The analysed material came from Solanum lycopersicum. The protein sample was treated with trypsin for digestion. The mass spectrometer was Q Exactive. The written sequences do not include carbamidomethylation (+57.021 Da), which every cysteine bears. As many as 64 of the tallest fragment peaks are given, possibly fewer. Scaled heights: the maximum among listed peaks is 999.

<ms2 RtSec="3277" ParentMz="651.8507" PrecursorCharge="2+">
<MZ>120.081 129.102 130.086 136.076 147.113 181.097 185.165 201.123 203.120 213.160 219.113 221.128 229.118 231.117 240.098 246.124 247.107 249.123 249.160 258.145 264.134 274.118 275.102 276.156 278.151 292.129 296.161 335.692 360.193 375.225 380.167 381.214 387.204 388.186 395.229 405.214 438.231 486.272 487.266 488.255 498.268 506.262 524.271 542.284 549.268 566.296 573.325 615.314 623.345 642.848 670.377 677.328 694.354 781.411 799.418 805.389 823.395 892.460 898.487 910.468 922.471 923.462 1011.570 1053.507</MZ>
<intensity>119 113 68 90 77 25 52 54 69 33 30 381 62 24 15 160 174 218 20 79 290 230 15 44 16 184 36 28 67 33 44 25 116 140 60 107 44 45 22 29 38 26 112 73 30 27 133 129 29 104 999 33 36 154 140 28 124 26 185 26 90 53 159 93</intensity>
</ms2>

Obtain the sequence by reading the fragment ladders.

The precursor at m/z 651.8507, charge 2+, has a neutral mass of 1301.687 Da.

The y ions, taken from the C-terminus, build up from water plus a proton (19.018):
y1 147.113: +128.095 = K
y2 276.156: +129.043 = E
y3 375.225: +99.069 = V
y5 573.325: +198.100 = tentatively P + T, order unknown
y6 670.377: +97.052 = P
y7 799.418: +129.041 = E
y8 898.487: +99.069 = V
y9 1011.570: +113.083 = L/I
Subtracting the last y ion from MH+: 291.12 = tentatively Q + Y, order unknown

b ions in order from the N-terminus, measured from a proton (1.007):
b2 292.129: +291.122 = tentatively Q + Y, order unknown
b3 405.214: +113.085 = L/I

So far the sequence reads <gap 291.122>LVEP<gap 198.100>VEK, with masses in place of the unread parts. L = Leu or Ile.

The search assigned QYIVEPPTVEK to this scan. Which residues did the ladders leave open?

- QY: calculated 291.122, observed 291.122
- PT: calculated 198.100, observed 198.100
Its calculated mass is 1301.687 Da, and the precursor gives 1301.687.

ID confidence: very high, 99%
Peak assignments: y1-H2O 129.10, y1-NH3 130.09, immonium Y 136.08, y1 147.11, internal-IV-CO 185.17, internal-TV 201.12, internal-IV 213.16, internal-VE 229.12, y2-H2O 258.15, a2 264.13, b2-H2O 274.12, b2-NH3 275.10, y2 276.16, internal-PPT-H2O 278.15, b2 292.13, internal-PPT 296.16, y6 2+ 335.69, y3 375.23, b3-H2O 387.20, b3-NH3 388.19, internal-PPTV 395.23, b3 405.21, b4-H2O 486.27, internal-PPTVE 524.27, y5 573.33, b5-H2O 615.31, prec-H2O 2+ 642.85, y6 670.38, y7-H2O 781.41, y7 799.42, y8 898.49, b8-H2O 910.47, y9 1011.57